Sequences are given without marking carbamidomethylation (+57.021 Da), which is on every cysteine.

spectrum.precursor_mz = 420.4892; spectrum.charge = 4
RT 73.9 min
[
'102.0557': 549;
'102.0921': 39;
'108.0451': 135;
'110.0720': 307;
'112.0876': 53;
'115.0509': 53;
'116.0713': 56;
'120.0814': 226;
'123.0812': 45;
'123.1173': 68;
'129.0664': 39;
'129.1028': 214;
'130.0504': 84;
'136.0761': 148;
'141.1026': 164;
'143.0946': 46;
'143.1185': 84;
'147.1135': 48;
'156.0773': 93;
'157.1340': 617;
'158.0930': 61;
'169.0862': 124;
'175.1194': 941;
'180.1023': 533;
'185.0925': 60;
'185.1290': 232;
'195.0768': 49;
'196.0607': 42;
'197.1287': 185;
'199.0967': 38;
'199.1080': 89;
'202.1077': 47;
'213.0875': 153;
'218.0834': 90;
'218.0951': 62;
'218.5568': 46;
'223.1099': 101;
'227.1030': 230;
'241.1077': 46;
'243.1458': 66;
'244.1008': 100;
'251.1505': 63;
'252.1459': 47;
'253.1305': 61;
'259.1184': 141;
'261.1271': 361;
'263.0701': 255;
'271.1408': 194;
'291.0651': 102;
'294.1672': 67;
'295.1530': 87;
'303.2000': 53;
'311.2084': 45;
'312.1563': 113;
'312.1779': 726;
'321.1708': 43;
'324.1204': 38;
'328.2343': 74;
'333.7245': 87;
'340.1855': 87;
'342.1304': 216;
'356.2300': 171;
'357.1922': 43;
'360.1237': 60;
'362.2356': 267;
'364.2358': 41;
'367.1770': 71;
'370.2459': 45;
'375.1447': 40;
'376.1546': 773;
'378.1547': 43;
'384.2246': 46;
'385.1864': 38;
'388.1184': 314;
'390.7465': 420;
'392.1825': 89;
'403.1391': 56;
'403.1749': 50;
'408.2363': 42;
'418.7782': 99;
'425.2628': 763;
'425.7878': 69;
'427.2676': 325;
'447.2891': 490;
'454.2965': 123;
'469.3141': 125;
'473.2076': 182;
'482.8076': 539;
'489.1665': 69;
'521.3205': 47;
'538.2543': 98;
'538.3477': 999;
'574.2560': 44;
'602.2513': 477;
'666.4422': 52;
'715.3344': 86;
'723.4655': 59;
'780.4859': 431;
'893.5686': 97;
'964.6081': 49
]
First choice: IM(+15.99)DPEIALK(+114.04)ILHR
Assignment confidence: 0.99
Elemental formula: C74H127N21O21S; Theoretical neutral mass: 1677.9236 Da; Matched intensity: 70%; Backbone bonds with an ion: 11 of 12; Source protein: Cleavage stimulation factor subunit 2 tau variant (CSTF2T, Q9H0L4); Protein positions: 181-193; Species: Homo sapiens; Stretches of unproven order: I1-M2
What each peak is: 175.1194 [y1], 312.1779 [y2], 425.2628 [y3], 538.3477 [y4], 780.4859 [y5], 390.7465 [y5++], 893.5686 [y6], 447.2891 [y6++], 964.6081 [y7], 482.8076 [y7++], 261.1271 [b2], 376.1546 [b3], 473.2076 [b4], 602.2513 [b5], 715.3344 [b6], 158.0930 [y1-NH3], 294.1672 [y2-H2O], 295.1530 [y2-NH3], 408.2363 [y3-NH3], 521.3205 [y4-NH3], 197.1287 [b2-CH4SO], 312.1563 [b3-CH4SO], 538.2543 [b5-CH4SO], 574.2560 [a5], 157.1340 [IA-CO internal], 185.0925 [DP-CO internal], 185.1290 [IA internal], 199.1080 [PE-CO internal], 213.0875 [DP internal], 227.1030 [PE internal], 251.1505 [LH internal], 263.0701 [M(+15.99)D internal], 324.1204 [DPE-H2O internal], 328.2343 [LK(+114.04)-CO internal], 340.1855 [PEI internal], 342.1304 [DPE internal], 356.2300 [LK(+114.04) internal], 360.1237 [M(+15.99)DP internal], 364.2358 [ILH internal], 427.2676 [ALK(+114.04) internal], 469.3141 [LK(+114.04)I internal], 489.1665 [M(+15.99)DPE internal], 102.0557 [immonium E], 110.0720 [immonium H], 112.0876 [immonium R-NH3]

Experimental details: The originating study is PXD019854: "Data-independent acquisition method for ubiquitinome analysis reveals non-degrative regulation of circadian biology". The sample analysed here came from Homo sapiens. Sample conditions: strain: U2OS; material: cells; treatment: MG132 (proteasome inhibitor); dose: 10 µM; time: 4 h; medium: DMEM with 10% fetal bovine serum; extract: diGly (K-ε-GG) antibody enrichment; fraction: pool P1. Digested with trypsin. Mass spectrometer: Q Exactive. Fragmentation method: HCD.